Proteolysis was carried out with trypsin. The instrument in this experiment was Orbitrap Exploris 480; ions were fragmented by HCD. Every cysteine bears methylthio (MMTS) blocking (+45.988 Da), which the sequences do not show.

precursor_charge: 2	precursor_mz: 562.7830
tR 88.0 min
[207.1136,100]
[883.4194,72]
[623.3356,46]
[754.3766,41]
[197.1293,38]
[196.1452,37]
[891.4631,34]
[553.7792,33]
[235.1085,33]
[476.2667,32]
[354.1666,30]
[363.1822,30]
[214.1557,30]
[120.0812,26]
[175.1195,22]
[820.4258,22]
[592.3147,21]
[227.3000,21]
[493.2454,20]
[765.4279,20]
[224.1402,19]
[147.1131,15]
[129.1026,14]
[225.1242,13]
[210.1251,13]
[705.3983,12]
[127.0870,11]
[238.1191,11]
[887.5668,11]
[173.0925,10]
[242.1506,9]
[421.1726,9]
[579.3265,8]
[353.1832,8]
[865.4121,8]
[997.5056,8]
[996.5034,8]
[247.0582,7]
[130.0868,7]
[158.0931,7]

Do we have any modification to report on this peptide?
No, none to report.

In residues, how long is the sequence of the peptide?
It has 9 residues.

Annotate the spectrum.
y7 (883.42); y5 (623.34); y6 (754.38); p-18^2 (553.78); y4 (476.27); b3-17 (354.17); y3 (363.18); a2 (214.16); imm F (120.08); y1 (175.12); b2-18 (224.14); b2-17 (225.12); b2 (242.15); b3-18 (353.18); y7-18 (865.41); y8 M+1 (997.51); y8 (996.50); y1-17 (158.09)

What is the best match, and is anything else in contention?
QLEMFLGMR
Certainty: confident, 99%

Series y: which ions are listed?
y1, y3, y4, y5, y6, y7 and y8.

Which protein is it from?
Probable phosphoinositide phosphatase SAC9 (SAC9, Q7XZU0), residues 634 to 642; the same sequence is also encoded elsewhere (other genes: 4).

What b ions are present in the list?
b2.